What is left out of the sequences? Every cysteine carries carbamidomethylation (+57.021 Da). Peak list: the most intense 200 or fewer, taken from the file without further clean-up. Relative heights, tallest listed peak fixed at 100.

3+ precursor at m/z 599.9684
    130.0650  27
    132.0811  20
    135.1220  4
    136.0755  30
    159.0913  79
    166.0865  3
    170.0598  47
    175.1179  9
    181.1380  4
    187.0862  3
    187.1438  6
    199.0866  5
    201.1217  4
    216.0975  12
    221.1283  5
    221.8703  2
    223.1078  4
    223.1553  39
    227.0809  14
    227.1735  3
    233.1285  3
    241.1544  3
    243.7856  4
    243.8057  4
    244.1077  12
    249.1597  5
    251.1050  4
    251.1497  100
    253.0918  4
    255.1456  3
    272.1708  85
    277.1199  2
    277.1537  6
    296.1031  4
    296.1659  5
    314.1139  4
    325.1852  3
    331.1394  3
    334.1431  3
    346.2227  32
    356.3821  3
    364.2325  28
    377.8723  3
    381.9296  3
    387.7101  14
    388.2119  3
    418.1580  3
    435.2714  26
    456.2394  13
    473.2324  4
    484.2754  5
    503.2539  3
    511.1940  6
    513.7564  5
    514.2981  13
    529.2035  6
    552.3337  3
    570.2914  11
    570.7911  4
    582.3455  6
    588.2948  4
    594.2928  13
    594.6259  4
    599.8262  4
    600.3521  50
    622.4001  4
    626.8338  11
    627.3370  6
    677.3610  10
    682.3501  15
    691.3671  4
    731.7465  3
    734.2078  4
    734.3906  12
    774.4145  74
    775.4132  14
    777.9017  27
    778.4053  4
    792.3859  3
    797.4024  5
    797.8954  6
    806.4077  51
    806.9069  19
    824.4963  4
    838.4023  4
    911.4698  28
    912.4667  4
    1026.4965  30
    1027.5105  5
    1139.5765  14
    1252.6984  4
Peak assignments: [(175.1179, "y1"), (272.1708, "y2"), (514.2981, "y4"), (677.3610, "y5"), (774.4145, "y6"), (387.7101, "y6^2+"), (911.4698, "y7"), (456.2394, "y7^2+"), (1026.4965, "y8"), (513.7564, "y8^2+"), (1139.5765, "y9"), (570.2914, "y9^2+"), (626.8338, "y10^2+"), (734.3906, "y12^2+"), (777.9017, "y13^2+"), (806.4077, "y14^2+"), (244.1077, "b2"), (331.1394, "b3"), (255.1456, "y2-NH3"), (682.3501, "y11-NH3^2+"), (797.4024, "y14-H2O^2+"), (797.8954, "y14-NH3^2+"), (529.2035, "b5-NH3"), (594.2928, "p-NH3^3+"), (216.0975, "int(SQ)"), (227.1735, "int(LI)"), (249.1597, "int(YL-CO)"), (253.0918, "int(DH)"), (277.1537, "int(YL)"), (136.0755, "Imm-Y"), (159.0913, "Imm-W"), (388.2119, "y6^2+ M+1"), (570.7911, "y9^2+ M+1"), (594.6259, "p-NH3^3+ M+1"), (627.3370, "y10^2+ M+1"), (775.4132, "y6 M+1"), (778.4053, "y13^2+ M+1"), (806.9069, "y14^2+ M+1"), (912.4667, "y7 M+1")]
Putative IDs: {"WGSSQLIDHPYLEPR": 0.99}
Modifications: none
Elemental formula: C82H120N22O24
Intensity explained: 55%
Bond coverage: 12 of 14
Observed mass: 1796.883 Da
Order taken from the database: S4-Q5, L12-E13

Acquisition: The sample under study is from Homo sapiens. The sample: strain: HCA2-hTert; material: primary fibroblasts; genotype: ATG7 knockout; treatment: heavy SILAC labeling (13C6 Arg, 13C6 Lys); time: 6 days of labeling; medium: SILAC MEM with 15% dialyzed FBS; setting: confluent quiescent culture. The spectra were recorded with HCD fragmentation.